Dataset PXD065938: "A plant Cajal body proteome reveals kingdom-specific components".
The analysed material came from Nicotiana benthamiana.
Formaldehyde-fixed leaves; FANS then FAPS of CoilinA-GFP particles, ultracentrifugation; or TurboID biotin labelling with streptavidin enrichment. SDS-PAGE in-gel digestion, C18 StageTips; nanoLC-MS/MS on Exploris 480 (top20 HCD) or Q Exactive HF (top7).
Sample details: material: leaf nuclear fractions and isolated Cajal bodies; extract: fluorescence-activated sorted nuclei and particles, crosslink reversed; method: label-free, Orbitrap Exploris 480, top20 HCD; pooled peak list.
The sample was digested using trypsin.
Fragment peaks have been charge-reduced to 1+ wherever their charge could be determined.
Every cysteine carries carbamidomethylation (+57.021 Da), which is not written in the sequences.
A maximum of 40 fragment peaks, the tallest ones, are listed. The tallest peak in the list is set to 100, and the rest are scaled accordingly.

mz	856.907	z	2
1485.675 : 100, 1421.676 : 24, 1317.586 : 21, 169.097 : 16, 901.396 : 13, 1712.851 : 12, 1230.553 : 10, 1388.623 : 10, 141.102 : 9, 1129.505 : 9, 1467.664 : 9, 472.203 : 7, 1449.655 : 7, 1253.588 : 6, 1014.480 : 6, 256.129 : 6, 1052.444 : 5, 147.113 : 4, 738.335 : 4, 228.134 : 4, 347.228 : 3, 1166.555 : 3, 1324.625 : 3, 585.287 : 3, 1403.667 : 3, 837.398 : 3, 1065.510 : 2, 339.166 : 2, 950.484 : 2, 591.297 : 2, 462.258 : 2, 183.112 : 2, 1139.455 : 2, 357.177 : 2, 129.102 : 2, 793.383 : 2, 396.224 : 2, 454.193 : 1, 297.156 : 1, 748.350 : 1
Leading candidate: AGVPASTDIYM[Oxidation]EDSLK
Certainty: firm
Alternatives: none close
PTMs: oxidation on M11; Theoretical neutral mass: 1711.7975 Da; Intensity explained: 88%; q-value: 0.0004; Order not shown by the fragments: A1-V3, S14-L15
Peaks accounted for: y1-H2O at 129.102; internal PA-CO at 141.102; y1 at 147.113; internal PA at 169.097; b3 at 228.134; internal PAS at 256.129; y3 at 347.228; internal PAST at 357.177; b5 at 396.224; y4 at 462.258; internal PASTD at 472.203; internal PASTDI at 585.287; y5 at 591.297; y6 at 738.335; y7-CH4SO at 837.398; y7 at 901.396; y8-CH4SO at 950.484; y8 at 1014.480; y9-CH4SO at 1065.510; y9 at 1129.505; y10-CH4SO at 1166.555; y10 at 1230.553; y11-CH4SO at 1253.588; y11 at 1317.586; y12-CH4SO at 1324.625; y12 at 1388.623; y13-CH4SO at 1421.676; y13-H2O at 1467.664; y13 at 1485.675